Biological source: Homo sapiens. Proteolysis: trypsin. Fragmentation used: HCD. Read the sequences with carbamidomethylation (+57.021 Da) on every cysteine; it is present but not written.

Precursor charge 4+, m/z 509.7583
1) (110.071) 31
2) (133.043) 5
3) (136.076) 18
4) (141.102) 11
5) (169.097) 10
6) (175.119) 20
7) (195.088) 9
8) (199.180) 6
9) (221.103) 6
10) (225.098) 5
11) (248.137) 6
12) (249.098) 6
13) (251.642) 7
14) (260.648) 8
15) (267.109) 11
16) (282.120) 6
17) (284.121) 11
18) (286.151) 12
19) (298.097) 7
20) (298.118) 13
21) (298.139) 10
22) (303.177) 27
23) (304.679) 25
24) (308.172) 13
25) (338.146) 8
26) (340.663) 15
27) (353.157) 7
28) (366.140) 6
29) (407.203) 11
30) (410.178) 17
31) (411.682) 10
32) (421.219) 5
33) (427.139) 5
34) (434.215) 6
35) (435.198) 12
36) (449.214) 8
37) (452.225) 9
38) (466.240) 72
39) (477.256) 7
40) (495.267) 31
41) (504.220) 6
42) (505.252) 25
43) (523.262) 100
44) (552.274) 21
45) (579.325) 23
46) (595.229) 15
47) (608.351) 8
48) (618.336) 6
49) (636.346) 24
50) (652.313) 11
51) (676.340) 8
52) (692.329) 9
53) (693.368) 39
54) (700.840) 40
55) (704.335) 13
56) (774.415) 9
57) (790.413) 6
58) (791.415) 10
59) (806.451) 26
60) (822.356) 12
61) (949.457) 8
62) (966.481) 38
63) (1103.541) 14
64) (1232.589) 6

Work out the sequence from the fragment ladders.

At charge 4+, a precursor m/z of 509.7583 gives a neutral mass of 2035.004 Da.

y fragments, read from the C-terminus, starting with one water and one proton (19.018):
y1 175.119: +156.101 = R
y2 303.177: +128.058 = Q
y3 466.240: +163.063 = Y
y4 579.325: +113.085 = L/I
y5 693.368: +114.043 = N
y6 806.451: +113.083 = L/I
y7 966.481: +160.030 = C(+57.02)
y8 1103.541: +137.060 = H
y9 1232.589: +129.048 = E
Last y ion to whole peptide (MH+): 803.42 = a gap of unknown composition

Reading from the N-terminal end, the b series starts at a proton (1.007):
b? 308.172: +307.165 = a gap of unknown composition
b? 452.225: +144.053 = tentatively G + S, order unknown
b? 523.262: +71.037 = A
b? 636.346: +113.084 = L/I

Across the two ladders, b 636.346 to the complement of y 1232.589: 168.08 = tentatively A + P, order unknown

So far the sequence reads {307.165}{144.053}AL{168.08}EHCLNLYQR, with masses in place of the unread parts. Read L as L or I.

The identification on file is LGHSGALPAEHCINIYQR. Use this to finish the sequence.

307.165: LGH, 307.164 by calculation
144.053: SG, 144.053 by calculation
168.08: PA, 168.090 by calculation
Total: 2035.006 Da calculated, 2035.004 Da from the precursor.

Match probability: 0.99
Peaks accounted for:
110.071 imm H
133.043 imm C(cam)
136.076 imm Y
141.102 int(PA-CO)
169.097 int(PA)
175.119 y1
195.088 int(GH)
225.098 int(HS)
249.098 int(EH-H2O)
267.109 int(EH)
282.120 int(GHS)
286.151 y2-NH3
298.097 int(HC)
298.139 int(PAE)
303.177 y2
308.172 b3
338.146 int(AEH)
353.157 int(HSGA)
427.139 int(EHC)
434.215 b5-H2O
435.198 int(PAEH)
449.214 y3-NH3
452.225 b5
466.240 y3
495.267 a6
523.262 b6
552.274 y8²⁺
579.325 y4
595.229 int(PAEHC)
608.351 a7
618.336 b7-H2O
636.346 b7
652.313 y10²⁺
676.340 y5-NH3
692.329 y11-NH3²⁺
693.368 y5
700.840 y11²⁺
806.451 y6
949.457 y7-NH3
966.481 y7
1103.541 y8
1232.589 y9